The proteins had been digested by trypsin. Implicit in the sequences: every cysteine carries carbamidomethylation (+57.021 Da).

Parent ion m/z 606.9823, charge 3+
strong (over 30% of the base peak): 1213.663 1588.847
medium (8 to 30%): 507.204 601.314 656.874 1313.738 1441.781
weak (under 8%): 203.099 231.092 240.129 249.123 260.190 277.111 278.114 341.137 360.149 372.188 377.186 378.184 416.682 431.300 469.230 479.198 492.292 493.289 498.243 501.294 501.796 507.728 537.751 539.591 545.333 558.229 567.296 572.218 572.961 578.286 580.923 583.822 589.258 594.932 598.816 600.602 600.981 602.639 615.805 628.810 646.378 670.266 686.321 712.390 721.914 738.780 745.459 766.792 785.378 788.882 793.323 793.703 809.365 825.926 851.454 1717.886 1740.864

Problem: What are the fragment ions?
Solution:
260.190  y(2)
545.333  y(5)
646.378  y(6)
745.459  y(7)
501.294  y(9)^2+
1213.663  y(11)
656.874  y(12)^2+
1441.781  y(13)
1588.847  y(14)
1717.886  y(15)
231.092  b(2)
507.204  b(4)
537.751  b(9)^2+
492.292  y(9)-H2O^2+
598.816  y(11)-NH3^2+
712.390  y(13)-H2O^2+
360.149  b(3)-H2O
578.286  b(10)-H2O^2+
628.810  b(11)-H2O^2+
686.321  b(12)-H2O^2+
203.099  a(2)
600.981  parent-H2O^3+
601.314  parent-NH3^3+
372.188  int(DQK)

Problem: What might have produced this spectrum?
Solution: TEFEVPDQKVTDAVLK 0.99